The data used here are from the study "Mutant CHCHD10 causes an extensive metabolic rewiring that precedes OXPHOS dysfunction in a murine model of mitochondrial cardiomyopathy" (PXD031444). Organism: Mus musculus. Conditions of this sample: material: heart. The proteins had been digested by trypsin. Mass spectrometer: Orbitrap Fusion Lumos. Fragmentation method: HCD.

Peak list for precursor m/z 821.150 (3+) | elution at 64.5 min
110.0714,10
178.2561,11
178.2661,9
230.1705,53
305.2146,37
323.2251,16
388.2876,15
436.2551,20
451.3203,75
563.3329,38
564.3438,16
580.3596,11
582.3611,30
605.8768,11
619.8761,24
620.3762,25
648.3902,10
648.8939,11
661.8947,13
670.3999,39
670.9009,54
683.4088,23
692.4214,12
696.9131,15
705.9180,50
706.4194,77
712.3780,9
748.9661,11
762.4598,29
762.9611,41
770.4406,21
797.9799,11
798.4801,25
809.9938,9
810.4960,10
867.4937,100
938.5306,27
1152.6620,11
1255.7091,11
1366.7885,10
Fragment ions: tag ion (305.2146), b1+ (436.2551), y1+ (451.3203), b4++ (563.3329), y2+ (582.3611), b5++ (619.8761), b5++ isotope (620.3762), b6++ (670.3999), b6++ isotope (670.9009), y3+ (683.4088), b7-H2O++ (696.9131), b7++ (705.9180), b7++ isotope (706.4194), b8++ (762.4598), b8++ isotope (762.9611), y4+ (770.4406), b9++ (797.9799), y5+ (867.4937), y6+ (938.5306)
Matches:
  (+304.21)-MQK(+304.21)EITALAPSTMK(+304.21)	99%
Modifications: a TMTpro tag on the N-terminus, a TMTpro tag on K3 and a TMTpro tag on K14; Formula: C90[13C]21H192N20[15N]6O30S2; Calculated monoisotopic mass: 2460.4266 Da; Bond coverage: 11 of 13; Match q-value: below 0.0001; Measured neutral mass: 2460.428 Da; Residues the ladder does not order: Q2-E4